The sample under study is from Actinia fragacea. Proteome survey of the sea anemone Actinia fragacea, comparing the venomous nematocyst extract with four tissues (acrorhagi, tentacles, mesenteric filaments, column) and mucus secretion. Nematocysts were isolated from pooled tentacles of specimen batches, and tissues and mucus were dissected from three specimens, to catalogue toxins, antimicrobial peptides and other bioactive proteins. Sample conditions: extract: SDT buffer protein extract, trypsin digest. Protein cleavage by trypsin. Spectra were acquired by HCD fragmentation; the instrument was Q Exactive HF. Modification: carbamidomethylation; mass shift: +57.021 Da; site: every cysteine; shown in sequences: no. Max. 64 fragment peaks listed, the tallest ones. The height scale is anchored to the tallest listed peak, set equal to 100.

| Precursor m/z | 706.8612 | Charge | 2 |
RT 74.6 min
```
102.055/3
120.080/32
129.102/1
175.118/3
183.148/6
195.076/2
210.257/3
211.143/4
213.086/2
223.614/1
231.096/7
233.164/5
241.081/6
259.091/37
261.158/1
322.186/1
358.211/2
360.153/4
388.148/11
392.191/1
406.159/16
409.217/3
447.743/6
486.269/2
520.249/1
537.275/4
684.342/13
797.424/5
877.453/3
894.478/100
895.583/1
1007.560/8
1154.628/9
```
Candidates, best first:
- EEFLPIFQSFR - very strong
Modifications: none; Molecular formula: C68H97N15O18; Error: -4.1 ppm; Cleavages seen: 9 of 10; Protein match: Myosin-2 essential light chain-like (LOC116306084, A0A6P8IXX1); Location: 67-77; Observed mass: 1411.708 Da; Peptide ends: one end was not made by the enzyme
Fragment ions: y7 (894.478), b2 (259.091), F immonium (120.080), b3 (406.159), y5 (684.342), b3-H2O (388.148), y9 (1154.628), y8 (1007.560), a2 (231.096), internal LP-CO (183.148), y7 2+ (447.743), b2-H2O (241.081), y6 (797.424), internal FL-CO (233.164), internal LP (211.143), y4 (537.275), y7-NH3 (877.453), y3 (409.217), y1 (175.118), a1 (102.055), internal FLP (358.211), internal PIFQ (486.269), y2 (322.186), y3-NH3 (392.191), y4-NH3 (520.249), internal FL (261.158)